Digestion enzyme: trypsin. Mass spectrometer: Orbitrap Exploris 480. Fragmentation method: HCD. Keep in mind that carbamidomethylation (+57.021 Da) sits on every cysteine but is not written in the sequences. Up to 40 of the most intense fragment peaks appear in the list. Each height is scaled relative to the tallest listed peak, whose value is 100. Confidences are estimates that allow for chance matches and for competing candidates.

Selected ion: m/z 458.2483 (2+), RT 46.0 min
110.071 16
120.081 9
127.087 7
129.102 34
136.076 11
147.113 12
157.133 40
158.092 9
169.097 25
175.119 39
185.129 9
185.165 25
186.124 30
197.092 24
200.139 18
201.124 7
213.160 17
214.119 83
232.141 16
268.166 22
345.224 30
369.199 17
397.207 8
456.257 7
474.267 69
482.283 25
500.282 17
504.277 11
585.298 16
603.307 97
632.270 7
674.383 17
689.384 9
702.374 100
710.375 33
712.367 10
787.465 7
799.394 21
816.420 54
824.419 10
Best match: VNVEEIGR, probability 0.99
Theoretical neutral mass: 914.4821 Da; Precursor mass error: -0.1 ppm; Matched intensity: 58%; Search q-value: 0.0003; Measured neutral mass: 914.482 Da
Fragment assignments: 702.374 y6+; 603.307 y5+; 214.119 b2+; 474.267 y4+; 816.420 y7+; 175.119 y1+; 186.124 a2+; 345.224 y3+; 197.092 b2-NH3+; 799.394 y7-NH3+; 232.141 y2+; 585.298 y5-H2O+; 158.092 y1-NH3+; 456.257 y4-H2O+
Likely interfering peptide: ALSEM(ox)NPMLGHR [z=3] - 185.129 b2+; 369.199 y3+; 482.283 y4+; 710.375 y6+; 824.419 y7+